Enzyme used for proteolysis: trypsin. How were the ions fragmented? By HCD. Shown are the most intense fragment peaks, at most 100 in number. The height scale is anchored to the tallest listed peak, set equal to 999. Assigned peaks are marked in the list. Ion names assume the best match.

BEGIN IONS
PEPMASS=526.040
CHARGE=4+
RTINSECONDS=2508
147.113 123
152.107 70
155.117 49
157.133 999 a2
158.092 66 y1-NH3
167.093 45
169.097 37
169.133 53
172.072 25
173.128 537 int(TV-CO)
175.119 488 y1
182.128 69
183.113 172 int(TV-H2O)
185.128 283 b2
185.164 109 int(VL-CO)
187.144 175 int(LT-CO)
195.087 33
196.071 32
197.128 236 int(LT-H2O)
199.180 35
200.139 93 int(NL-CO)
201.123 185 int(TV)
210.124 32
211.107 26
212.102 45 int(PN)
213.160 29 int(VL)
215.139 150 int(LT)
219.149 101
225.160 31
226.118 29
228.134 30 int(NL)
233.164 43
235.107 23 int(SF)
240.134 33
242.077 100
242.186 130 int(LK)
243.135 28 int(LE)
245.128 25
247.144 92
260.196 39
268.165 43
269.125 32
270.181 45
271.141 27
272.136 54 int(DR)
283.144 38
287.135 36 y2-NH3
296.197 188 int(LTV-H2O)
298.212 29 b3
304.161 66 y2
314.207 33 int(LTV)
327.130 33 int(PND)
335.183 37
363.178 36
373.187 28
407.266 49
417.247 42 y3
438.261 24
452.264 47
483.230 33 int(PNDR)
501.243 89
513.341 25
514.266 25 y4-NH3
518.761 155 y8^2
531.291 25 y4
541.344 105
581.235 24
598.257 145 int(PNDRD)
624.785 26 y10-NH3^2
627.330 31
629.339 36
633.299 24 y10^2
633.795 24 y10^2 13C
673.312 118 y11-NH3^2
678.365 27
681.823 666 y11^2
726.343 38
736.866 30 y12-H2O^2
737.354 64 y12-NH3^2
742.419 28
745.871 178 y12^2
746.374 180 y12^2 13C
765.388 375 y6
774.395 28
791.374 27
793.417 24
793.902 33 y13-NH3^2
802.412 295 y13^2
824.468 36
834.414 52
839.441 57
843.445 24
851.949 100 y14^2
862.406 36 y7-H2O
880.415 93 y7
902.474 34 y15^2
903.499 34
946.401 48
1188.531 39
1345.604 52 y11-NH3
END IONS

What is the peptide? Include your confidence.
1) AILTVLKPNDRDSFNLER 0.99

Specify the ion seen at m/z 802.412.
The peak at m/z 802.412 is assigned to y13^2, which represents the last 13 residues (LKPNDRDSFNLER), charge 2+.

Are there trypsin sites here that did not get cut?
The chain stayed uncut after R11, which makes 1.

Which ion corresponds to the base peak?
Ion: a2. m/z: 157.133. Corresponds to the first 2 residues (AI), charge 1+, minus CO.